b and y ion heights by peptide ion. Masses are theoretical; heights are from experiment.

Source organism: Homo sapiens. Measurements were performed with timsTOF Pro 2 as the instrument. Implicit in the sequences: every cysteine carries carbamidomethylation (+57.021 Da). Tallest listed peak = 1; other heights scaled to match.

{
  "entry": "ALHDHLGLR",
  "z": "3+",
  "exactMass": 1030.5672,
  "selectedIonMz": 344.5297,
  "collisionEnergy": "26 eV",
  "mzs": [298.187,322.187,345.224,424.230,437.214,458.309,480.772,574.273,595.367,710.394,847.453],
  "intensities": [0.333,0.231,0.385,0.376,0.184,0.687,0.349,0.104,1.000,0.261,0.151],
  "assignment": ["y5²⁺","b3","y3","y7²⁺","b4","y4","y8²⁺","b5","y5","y6","y7"]
}

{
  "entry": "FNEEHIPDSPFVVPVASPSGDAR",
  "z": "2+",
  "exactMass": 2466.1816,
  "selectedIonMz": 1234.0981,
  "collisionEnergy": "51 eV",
  "mzs": [520.204,602.289,657.263,689.321,770.347,956.480,1055.548,1301.685,1412.648,1697.849],
  "intensities": [0.755,1.000,0.863,0.510,0.774,0.774,0.431,0.588,0.431,0.510],
  "assignment": ["b4","y6","b5","y7","b6","y10","y11","y13","b12","y17"]
}

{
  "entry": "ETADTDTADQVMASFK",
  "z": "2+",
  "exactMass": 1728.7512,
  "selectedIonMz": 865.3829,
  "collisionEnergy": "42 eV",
  "mzs": [294.181,381.213,417.162,452.250,518.209,583.291,633.236,682.359,734.284,805.321,810.418,920.348,925.445,996.482,1048.406,1097.530,1147.475,1212.557,1278.515,1313.604,1349.553,1428.631,1436.585,1499.668],
  "intensities": [0.309,0.306,0.431,1.000,0.302,0.830,0.347,0.295,0.417,0.347,0.448,0.233,0.312,0.562,0.326,0.188,0.312,0.448,0.243,0.351,0.125,0.160,0.139,0.156],
  "assignment": ["y2","y3","b4","y4","b5","y5","b6","y6","b7","b8","y7","b9","y8","y9","b10","y10","b11","y11","b12","y12","b13","y13","b14","y14"]
}

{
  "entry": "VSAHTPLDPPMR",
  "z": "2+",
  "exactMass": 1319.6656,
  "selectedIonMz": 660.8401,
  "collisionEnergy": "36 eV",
  "mzs": [500.265,593.304,615.292,706.388,728.376,918.468,1015.521,1134.572,1221.604],
  "intensities": [0.517,0.450,0.246,1.000,0.194,0.332,0.223,0.446,0.375],
  "assignment": ["y4","b6","y5","b7","y6","b9","b10","y10","y11"]
}

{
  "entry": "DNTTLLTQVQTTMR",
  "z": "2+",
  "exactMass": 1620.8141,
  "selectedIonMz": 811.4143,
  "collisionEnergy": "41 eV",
  "mzs": [230.077,306.159,331.125,407.207,432.173,508.255,545.257,636.313,658.341,735.382,759.388,863.440,887.447,964.488,986.515,1077.572,1190.656,1291.704,1392.752],
  "intensities": [0.317,0.201,0.324,0.096,0.173,0.345,0.521,0.261,0.223,0.624,0.230,0.717,0.130,0.626,0.290,1.000,0.300,0.048,0.089],
  "assignment": ["b2","y2","b3","y3","b4","y4","b5","y5","b6","y6","b7","y7","b8","y8","b9","y9","y10","y11","y12"]
}

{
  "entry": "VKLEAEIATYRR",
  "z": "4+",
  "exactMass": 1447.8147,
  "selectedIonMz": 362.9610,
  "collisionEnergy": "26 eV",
  "mzs": [228.171,333.688,390.230,454.751,470.297,490.270,494.283,541.334,554.791,595.331,611.333,666.368,670.377,779.452,908.495,979.532],
  "intensities": [0.571,1.000,0.657,0.714,0.557,0.657,0.064,0.364,0.564,0.300,0.679,0.443,0.736,0.279,0.393,0.364],
  "assignment": ["b2","y5²⁺","y6²⁺","y7²⁺","b4","y8²⁺","y3","b5","y9²⁺","y4","y10²⁺","y5","b6","y6","y7","y8"]
}

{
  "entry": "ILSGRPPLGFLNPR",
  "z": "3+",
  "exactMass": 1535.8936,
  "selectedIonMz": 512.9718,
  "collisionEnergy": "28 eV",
  "mzs": [386.215,505.793,612.354,646.367,655.870,703.389,712.412,721.436,1010.578],
  "intensities": [0.339,0.405,0.332,0.237,0.517,0.447,1.000,0.335,0.115],
  "assignment": ["y3","y9²⁺","y11²⁺","y5","y12²⁺","y6","y13²⁺","b7","y9"]
}

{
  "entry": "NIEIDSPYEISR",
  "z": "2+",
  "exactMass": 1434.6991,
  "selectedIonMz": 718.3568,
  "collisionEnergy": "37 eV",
  "mzs": [228.134,262.151,357.177,375.235,470.261,504.278,585.288,667.341,672.320,764.394,851.426,932.436,966.453,1079.537,1174.563,1208.579],
  "intensities": [0.442,0.188,0.404,0.255,0.180,0.238,0.087,0.245,0.185,0.591,0.459,0.166,1.000,0.361,0.053,0.675],
  "assignment": ["b2","y2","b3","y3","b4","y4","b5","y5","b6","y6","y7","b8","y8","y9","b10","y10"]
}

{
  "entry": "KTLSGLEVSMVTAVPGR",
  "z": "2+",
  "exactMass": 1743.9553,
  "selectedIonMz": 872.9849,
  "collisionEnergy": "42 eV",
  "mzs": [329.193,343.234,430.266,487.287,499.299,600.346,600.372,699.415,729.414,828.483,830.455,915.515,917.487,1016.556,1046.555,1145.598,1145.623,1246.671,1258.682,1402.736,1416.777,1515.820],
  "intensities": [0.500,1.000,0.909,0.845,0.736,0.473,0.909,0.591,0.864,0.891,0.345,0.691,0.782,0.646,0.318,0.655,0.736,0.727,0.209,0.473,0.673,0.646],
  "assignment": ["y3","b3","b4","b5","y5","y6","b6","y7","b7","b8","y8","b9","y9","y10","b10","y11","b11","b12","y12","y14","b14","y15"]
}

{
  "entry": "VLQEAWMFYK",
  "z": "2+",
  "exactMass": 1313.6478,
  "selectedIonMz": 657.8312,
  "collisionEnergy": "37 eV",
  "mzs": [310.176,341.218,457.245,541.298,588.285,774.364,845.401,974.444,1102.503],
  "intensities": [0.669,0.703,0.703,0.827,0.694,0.727,0.512,1.000,0.537],
  "assignment": ["y2","b3","y3","b5","y4","y5","y6","y7","y8"]
}

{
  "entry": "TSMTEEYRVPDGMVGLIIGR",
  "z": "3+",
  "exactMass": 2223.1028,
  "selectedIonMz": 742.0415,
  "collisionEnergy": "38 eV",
  "mzs": [345.224,364.245,421.175,458.309,499.716,550.218,564.316,571.393,597.777,613.850,628.414,655.290,679.260,683.801,691.900,727.482,749.321,773.432,827.366,837.953,842.324,858.523,902.475,915.544,952.999,996.992,998.425,1018.519,1025.503,1030.571,1062.035,1097.493,1127.624,1194.546,1226.693,1309.573,1366.594,1497.635],
  "intensities": [0.289,0.196,0.206,0.299,0.138,0.133,0.392,0.294,0.138,0.175,1.000,0.185,0.128,0.129,0.147,0.236,0.142,0.594,0.142,0.605,0.238,0.166,0.579,0.463,0.888,0.205,0.052,0.644,0.198,0.135,0.589,0.225,0.114,0.070,0.051,0.108,0.082,0.140],
  "assignment": ["y3","y7²⁺","b4","y4","b8²⁺","b5","y11²⁺","y5","b10²⁺","y12²⁺","y6","b11²⁺","b6","b12²⁺","y13²⁺","y7","b13²⁺","y14²⁺","b15²⁺","y15²⁺","b7","y8","y16²⁺","y9","y17²⁺","b18²⁺","b8","y18²⁺","b19²⁺","y10","y19²⁺","b9","y11","b10","y12","b11","b12","b13"]
}